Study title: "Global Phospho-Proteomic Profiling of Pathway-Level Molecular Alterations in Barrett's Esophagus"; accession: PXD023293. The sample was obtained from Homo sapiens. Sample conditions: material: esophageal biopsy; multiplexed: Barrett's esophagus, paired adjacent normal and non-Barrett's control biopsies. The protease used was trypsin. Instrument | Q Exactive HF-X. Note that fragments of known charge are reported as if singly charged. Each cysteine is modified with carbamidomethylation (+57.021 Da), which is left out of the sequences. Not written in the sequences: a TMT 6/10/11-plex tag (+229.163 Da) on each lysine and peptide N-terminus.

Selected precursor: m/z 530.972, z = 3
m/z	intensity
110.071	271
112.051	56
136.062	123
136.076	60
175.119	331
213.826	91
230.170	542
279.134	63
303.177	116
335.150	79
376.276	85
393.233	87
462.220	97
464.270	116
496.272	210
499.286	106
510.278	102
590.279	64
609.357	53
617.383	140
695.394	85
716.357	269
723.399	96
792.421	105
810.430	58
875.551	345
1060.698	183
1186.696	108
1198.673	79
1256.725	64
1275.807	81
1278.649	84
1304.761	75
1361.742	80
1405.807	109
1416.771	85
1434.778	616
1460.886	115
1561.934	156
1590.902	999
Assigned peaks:
m/z 175.119: y1
m/z 875.551: y5
m/z 1198.673: y8
m/z 393.233: b1
m/z 464.270: b2
m/z 716.357: b4
m/z 1186.696: b6
m/z 1590.902: precursor
m/z 110.071: Imm-H
m/z 136.076: Imm-Y
m/z 230.170: intact tag
Candidate: YAHDLKTER [99%]
Mods: only the fixed ones; Formula: C65[13C]8H117N17[15N]2O20; Share of listed intensity explained: 49%; Backbone bonds with an ion: 5 of 8; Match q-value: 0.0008; Protein: Formin-binding protein 1-like (FNBP1L, Q5T0N5); Stretches of unproven order: H3-D4, L5-K6, T7-E8